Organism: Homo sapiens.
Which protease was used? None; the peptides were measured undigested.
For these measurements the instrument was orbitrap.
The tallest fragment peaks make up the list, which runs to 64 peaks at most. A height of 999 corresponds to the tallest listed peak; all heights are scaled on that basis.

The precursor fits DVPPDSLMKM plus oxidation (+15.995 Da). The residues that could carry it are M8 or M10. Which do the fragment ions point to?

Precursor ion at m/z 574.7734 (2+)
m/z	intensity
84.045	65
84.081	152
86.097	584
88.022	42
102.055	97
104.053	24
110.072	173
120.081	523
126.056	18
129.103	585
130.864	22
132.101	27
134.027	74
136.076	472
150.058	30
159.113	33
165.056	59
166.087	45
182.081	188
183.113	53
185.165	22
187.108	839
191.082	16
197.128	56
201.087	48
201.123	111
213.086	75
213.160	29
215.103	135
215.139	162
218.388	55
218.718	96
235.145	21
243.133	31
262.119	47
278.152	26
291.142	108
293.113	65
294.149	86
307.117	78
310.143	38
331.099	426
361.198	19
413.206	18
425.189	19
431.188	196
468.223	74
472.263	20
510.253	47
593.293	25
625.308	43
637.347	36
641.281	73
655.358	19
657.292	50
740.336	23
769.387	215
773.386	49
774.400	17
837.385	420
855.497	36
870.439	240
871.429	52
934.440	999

M8 fits y1 at 150.058 and y2 at 278.152; the alternative, M10, fails to. The modification sits at M8, so the peptide is DVPPDSLM(+15.99)KM.

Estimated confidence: 98%
Assigned peaks: 84.081 is K-NH3 immonium, 86.097 is L/I immonium, 104.053 is M immonium, 150.058 is y1, 187.108 is a2, 215.103 is b2, 278.152 is y2, 294.149 is b3-H2O, 310.143 is PPD internal, 413.206 is PDSL internal, 425.189 is y3, 510.253 is PPDSL internal, 625.308 is y5, 657.292 is PPDSLM(+15.99) internal, 740.336 is y6, 773.386 is y7-CH4SO, 837.385 is y7, 870.439 is y8-CH4SO, 934.440 is y8